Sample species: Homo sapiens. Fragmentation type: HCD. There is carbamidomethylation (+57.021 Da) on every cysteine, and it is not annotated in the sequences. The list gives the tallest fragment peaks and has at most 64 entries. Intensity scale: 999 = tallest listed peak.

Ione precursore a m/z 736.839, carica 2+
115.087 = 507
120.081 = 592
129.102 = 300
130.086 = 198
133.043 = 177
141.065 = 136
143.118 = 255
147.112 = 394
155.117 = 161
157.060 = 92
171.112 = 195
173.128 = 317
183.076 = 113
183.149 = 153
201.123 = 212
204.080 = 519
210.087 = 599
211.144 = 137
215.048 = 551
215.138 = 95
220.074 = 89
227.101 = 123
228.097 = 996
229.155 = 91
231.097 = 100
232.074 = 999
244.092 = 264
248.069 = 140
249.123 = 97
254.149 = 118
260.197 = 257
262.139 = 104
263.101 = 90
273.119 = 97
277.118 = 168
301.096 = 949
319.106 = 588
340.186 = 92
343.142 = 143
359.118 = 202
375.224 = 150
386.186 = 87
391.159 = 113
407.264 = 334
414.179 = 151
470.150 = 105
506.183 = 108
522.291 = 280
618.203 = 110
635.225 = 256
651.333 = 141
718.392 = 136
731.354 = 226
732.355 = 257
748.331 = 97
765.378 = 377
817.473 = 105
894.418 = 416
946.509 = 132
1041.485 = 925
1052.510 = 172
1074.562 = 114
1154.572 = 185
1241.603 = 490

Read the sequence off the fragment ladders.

At charge 2+, a precursor m/z of 736.839 gives a neutral mass of 1471.663 Da.

Here is the y series, read from the C-terminus and starting from water plus a proton (19.018):
y1 147.112: +128.094 = K
y2 260.197: +113.085 = L/I
y3 407.264: +147.067 = F
y4 522.291: +115.027 = D
y5 651.333: +129.042 = E
y6 765.378: +114.045 = N
y7 894.418: +129.040 = E
y8 1041.485: +147.067 = F
y9 1154.572: +113.087 = L/I
y10 1241.603: +87.031 = S
From the last y ion up to MH+: 231.07 = possibly A + C(+57.02)

From the N-terminus, the b series, with one proton (1.007) as its origin:
b2 232.074: +231.067 = possibly A + C(+57.02)
b3 319.106: +87.032 = S

Partial sequence: (231.067 Da)SLFENEDFLK. Leu and Ile weigh the same, so both are written L.

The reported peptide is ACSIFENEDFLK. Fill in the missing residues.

AC(cam) weighs 231.068, for the gap of 231.067.
Peptide mass: 1471.665 Da (calculated).

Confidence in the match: 99%
Annotation: 120.081 imm. F | 129.102 y1-H2O | 130.086 y1-NH3 | 133.043 imm. C(cam) | 147.112 y1 | 173.128 internal SI-CO | 201.123 internal SI | 204.080 a2 | 220.074 internal CS-CO | 232.074 b2 | 244.092 internal EN | 248.069 internal CS | 249.123 internal FE-CO | 260.197 y2 | 263.101 internal DF | 277.118 internal FE | 301.096 b3-H2O | 319.106 b3 | 359.118 internal NED | 391.159 internal FEN | 407.264 y3 | 414.179 b4-H2O | 506.183 internal NEDF | 522.291 y4 | 651.333 y5 | 765.378 y6 | 894.418 y7 | 1041.485 y8 | 1154.572 y9 | 1241.603 y10